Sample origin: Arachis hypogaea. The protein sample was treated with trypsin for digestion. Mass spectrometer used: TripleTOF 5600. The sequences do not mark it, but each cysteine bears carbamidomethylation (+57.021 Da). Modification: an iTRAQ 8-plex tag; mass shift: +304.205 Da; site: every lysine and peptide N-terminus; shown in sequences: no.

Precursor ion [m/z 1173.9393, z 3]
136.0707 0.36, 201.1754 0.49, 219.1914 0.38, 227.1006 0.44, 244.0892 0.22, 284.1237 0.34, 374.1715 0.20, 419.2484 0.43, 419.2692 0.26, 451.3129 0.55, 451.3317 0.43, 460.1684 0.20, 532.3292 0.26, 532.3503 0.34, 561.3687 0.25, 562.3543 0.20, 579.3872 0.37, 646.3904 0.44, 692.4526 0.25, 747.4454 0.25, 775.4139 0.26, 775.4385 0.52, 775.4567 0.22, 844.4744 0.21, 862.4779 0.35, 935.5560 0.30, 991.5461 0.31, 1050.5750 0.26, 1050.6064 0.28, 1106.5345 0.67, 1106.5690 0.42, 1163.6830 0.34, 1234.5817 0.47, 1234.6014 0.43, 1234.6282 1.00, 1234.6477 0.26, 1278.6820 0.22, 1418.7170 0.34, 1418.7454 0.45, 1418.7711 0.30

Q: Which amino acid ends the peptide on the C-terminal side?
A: Lysine (K).

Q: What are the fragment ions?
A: 284.12 [internal EGP], 374.17 [internal PEF], 419.25 [b1], 451.31 [y1], 460.17 [internal NESE], 532.33 [b2], 561.37 [y2-18], 562.35 [y2-17], 579.39 [y2], 646.39 [b3], 692.45 [y3], 775.41 [b4], 935.56 [y5], 1050.58 [y6], 1106.53 [b7], 1234.58 [b8], 1278.68 [y8], 1418.72 [b10]

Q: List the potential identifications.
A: NLNESEDQLAYEGPEFTDLDENLQK (almost certain, 99%)